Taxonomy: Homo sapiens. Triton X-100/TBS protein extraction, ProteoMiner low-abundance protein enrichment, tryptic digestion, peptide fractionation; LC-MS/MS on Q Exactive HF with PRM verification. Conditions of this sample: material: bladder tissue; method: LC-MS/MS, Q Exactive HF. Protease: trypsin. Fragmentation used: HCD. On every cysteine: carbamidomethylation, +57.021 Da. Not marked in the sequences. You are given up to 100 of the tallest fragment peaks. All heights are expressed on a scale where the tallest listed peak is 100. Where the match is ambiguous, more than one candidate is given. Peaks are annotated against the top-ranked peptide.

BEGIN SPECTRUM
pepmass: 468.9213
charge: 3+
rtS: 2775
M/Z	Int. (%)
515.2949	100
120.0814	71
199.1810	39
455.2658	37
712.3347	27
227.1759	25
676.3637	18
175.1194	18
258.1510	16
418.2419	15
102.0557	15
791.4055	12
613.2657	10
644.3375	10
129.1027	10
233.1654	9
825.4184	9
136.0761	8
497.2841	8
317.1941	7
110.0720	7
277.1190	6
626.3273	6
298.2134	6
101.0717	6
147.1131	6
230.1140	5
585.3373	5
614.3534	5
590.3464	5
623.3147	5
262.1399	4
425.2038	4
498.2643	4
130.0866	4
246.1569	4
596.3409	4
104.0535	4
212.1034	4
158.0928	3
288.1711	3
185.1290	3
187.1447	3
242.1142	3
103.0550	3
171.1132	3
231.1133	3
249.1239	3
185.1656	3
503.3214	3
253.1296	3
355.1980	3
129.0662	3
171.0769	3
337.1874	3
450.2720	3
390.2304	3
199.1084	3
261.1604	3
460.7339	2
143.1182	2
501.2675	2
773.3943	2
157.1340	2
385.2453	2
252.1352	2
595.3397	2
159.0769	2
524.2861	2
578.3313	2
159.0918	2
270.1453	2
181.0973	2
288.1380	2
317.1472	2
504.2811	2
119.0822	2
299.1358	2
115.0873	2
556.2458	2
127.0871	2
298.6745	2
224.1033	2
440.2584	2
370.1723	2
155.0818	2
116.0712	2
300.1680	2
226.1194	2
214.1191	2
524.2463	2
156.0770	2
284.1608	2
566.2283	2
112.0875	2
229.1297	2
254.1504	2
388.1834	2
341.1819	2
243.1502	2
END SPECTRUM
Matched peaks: y1 (175.1194), y2 (246.1569), y3 (317.1941), y4 (418.2419), y5 (515.2949), y5(2+) (258.1510), y6 (644.3375), y7 (791.4055), b2 (227.1759), b3 (298.2134), b4 (385.2453), b6 (614.3534), y1-NH3 (158.0928), y2-NH3 (229.1297), y3-NH3 (300.1680), y5-H2O (497.2841), y5-NH3 (498.2643), y6-H2O (626.3273), y7-H2O (773.3943), b6-H2O (596.3409), a2 (199.1810), internal LA-CO (157.1340), internal AS (159.0769), internal PT-CO (171.1132), internal PT-H2O (181.0973), internal LA (185.1290), internal PT (199.1084), internal TQ-H2O (212.1034), internal TQ (230.1140), internal FE-CO (249.1239), internal PTA-H2O (252.1352), internal PTA (270.1453), internal FE (277.1190), internal STQ-H2O (299.1358), internal STQ (317.1472), internal PTAA (341.1819), internal ASTQ (388.1834), imm Q (101.0717), imm E (102.0557), imm R-NH3 (112.0875), imm F (120.0814)
Peptide: ILASTQFEPTAAR, probability 0.99
Mods: none
Theoretical neutral mass: 1403.7409 Da
Error: +0.8 ppm
Intensity explained: 61%
Protein match: Endoplasmic reticulum aminopeptidase 1 (ERAP1, Q9NZ08)
Species: Homo sapiens
Observed mass: 1403.742 Da
Order not fixed by the main ion series: T5-Q6